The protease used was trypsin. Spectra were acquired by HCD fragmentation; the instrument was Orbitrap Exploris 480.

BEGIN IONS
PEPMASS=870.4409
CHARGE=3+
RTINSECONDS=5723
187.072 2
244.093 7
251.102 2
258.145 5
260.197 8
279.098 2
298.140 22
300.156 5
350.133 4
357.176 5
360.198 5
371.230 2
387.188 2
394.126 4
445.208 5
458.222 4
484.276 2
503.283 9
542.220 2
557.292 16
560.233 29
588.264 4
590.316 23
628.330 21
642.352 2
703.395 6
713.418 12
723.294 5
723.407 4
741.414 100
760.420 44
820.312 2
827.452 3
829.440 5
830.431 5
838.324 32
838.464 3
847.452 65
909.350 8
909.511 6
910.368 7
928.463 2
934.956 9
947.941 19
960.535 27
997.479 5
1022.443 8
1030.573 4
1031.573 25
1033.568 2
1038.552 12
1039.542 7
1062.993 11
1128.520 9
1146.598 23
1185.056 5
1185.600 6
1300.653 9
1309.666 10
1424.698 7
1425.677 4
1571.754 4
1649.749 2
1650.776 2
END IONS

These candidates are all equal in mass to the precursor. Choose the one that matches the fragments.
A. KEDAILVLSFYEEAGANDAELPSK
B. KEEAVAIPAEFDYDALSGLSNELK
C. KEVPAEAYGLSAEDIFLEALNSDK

Select B (KEEAVAIPAEFDYDALSGLSNELK). In terms of matched b and y ions, the counts are 2 for A, 24 for B and 1 for C.

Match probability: 99%
Matched peaks: 187.072 -> internal DA, 244.093 -> internal NE, 251.102 -> internal DY-CO, 258.145 -> b2, 260.197 -> y2, 279.098 -> internal DY, 298.140 -> internal PAE, 300.156 -> internal EAV, 350.133 -> internal YDA, 357.176 -> internal NEL, 371.230 -> y3-H2O, 387.188 -> b3, 394.126 -> internal DYD, 445.208 -> internal PAEF, 458.222 -> b4, 503.283 -> y4, 557.292 -> b5, 560.233 -> internal PAEFD, 590.316 -> y5, 628.330 -> b6, 703.395 -> y6, 713.418 -> a7, 723.294 -> internal PAEFDY, 723.407 -> b7-H2O, 741.414 -> b7, 760.420 -> y7, 829.440 -> y8-H2O, 830.431 -> y8-NH3, 838.464 -> b8, 847.452 -> y8, 909.511 -> b9, 934.956 -> y17++, 960.535 -> y9, 1031.573 -> y10, 1038.552 -> b10, 1146.598 -> y11, 1300.653 -> b12, 1309.666 -> y12, 1424.698 -> y13, 1571.754 -> y14, 1649.749 -> b15